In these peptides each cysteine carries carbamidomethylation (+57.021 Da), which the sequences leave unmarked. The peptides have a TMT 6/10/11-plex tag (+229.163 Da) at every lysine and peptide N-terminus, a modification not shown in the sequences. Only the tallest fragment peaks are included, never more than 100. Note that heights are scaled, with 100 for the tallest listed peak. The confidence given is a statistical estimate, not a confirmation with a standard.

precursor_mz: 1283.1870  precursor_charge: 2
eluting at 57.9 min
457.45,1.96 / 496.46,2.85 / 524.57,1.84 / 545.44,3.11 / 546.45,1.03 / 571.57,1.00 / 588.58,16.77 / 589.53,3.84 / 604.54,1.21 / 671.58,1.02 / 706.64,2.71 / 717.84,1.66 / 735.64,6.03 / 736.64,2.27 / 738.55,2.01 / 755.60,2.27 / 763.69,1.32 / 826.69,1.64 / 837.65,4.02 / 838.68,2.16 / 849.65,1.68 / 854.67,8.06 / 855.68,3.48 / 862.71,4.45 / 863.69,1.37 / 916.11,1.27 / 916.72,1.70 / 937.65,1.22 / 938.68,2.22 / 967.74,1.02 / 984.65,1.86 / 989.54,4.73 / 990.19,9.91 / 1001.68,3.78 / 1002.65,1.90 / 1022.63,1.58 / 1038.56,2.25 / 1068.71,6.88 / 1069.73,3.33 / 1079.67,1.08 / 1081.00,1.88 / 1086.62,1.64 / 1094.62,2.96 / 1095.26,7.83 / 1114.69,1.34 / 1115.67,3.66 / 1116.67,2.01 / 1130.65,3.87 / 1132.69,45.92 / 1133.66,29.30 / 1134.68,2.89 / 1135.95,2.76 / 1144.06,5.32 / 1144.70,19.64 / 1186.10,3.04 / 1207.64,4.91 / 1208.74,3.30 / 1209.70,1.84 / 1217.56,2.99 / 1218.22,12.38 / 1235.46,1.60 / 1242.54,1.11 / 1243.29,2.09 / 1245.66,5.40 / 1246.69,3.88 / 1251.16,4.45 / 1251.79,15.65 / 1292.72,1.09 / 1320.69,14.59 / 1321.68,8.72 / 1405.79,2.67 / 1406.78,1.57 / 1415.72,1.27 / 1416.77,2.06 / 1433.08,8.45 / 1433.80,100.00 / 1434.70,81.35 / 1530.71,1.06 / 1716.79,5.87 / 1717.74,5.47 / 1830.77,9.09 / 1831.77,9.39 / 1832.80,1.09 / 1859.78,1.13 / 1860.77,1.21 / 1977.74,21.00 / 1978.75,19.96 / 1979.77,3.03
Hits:
1. HEPIGVCGQIIPWNFPLVM[+15.9949]L | 99%
Chemical formula: C117[13C]4H186N27[15N]O29S2
Explained intensity: 66%
Cleavages seen: 9 of 19
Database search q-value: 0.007
Precursor neutral mass: 2564.359 Da
Termini: one end was not made by the enzyme
Residues whose order the peaks leave open: H1-E2, P3-I4, G5-V6, C7-Q9, P12-W13, P16-L20
Assigned peaks: 1433.80 b11; 1434.70 b11 iso1; 1132.69 y9; 1133.66 y9 iso1; 1977.74 b15; 1978.75 b15 iso1; 588.58 y5; 1320.69 b10; 1831.77 b14 iso1; 1830.77 b14; 1321.68 b10 iso1; 1716.79 b13; 1717.74 b13 iso1; 1245.66 y10; 1207.64 b9; 862.71 b6; 1246.69 y10 iso1; 589.53 y5 iso1; 1115.67 y9-NH3; 1208.74 b9 iso1; 496.46 b2; 706.64 b4; 1405.79 a11; 1416.77 b11-NH3; 1116.67 y9-NH3 iso1; 863.69 b6 iso1

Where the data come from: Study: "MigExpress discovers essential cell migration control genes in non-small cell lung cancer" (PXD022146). This sample is of Homo sapiens origin. The sample: material: cultured cells (cell lysate); medium: RPMI with 10% FBS. The enzyme used for digestion was trypsin. Instrument used: Orbitrap Fusion Lumos. Fragmentation used: CID. Fragment m/z values are accurate only to about 0.5.